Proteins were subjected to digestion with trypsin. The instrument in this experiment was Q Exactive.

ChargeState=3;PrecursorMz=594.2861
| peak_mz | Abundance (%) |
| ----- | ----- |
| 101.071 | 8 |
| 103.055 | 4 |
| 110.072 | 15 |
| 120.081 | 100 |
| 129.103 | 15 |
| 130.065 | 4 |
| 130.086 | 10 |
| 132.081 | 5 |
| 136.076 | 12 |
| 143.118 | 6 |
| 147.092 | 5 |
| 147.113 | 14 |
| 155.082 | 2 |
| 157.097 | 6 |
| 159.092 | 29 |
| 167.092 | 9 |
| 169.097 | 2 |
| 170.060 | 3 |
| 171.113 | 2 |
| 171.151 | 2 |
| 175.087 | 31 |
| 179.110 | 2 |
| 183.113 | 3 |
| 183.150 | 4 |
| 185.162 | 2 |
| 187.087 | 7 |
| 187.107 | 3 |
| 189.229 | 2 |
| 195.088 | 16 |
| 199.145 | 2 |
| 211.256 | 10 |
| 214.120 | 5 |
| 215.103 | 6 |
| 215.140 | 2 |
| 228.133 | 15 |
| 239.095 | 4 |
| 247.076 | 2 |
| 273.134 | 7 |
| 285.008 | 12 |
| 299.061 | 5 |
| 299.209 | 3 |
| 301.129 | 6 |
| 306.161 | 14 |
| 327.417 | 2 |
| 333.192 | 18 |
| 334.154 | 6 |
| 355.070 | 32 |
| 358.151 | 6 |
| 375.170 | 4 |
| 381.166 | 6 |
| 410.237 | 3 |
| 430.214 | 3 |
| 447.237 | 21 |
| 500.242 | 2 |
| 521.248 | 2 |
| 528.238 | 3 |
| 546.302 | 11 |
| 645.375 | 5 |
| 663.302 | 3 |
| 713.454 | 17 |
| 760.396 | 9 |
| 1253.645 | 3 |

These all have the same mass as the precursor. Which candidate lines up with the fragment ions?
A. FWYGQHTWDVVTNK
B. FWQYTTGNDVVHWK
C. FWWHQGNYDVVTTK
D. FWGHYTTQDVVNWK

D, FWGHYTTQDVVNWK. The counts of b and y ions that match are 2 for A, 3 for B, 2 for C and 8 for D.

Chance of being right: 0.99
Ions assigned:
mz,ion
101.071,imm Q
110.072,imm H
120.081,imm F
129.103,y1-H2O
130.086,y1-NH3
136.076,imm Y
147.113,y1
159.092,imm W
167.092,internal GH-CO
171.151,internal VV-CO
187.107,internal DV-CO
195.088,internal GH
199.145,internal VV
214.120,internal VN
215.103,internal DV
273.134,internal HY-CO
301.129,internal HY
306.161,a2
333.192,y2
334.154,b2
358.151,internal GHY
381.166,internal WGH
430.214,y3-NH3
447.237,y3
500.242,a4
528.238,b4
546.302,y4
645.375,y5
760.396,y6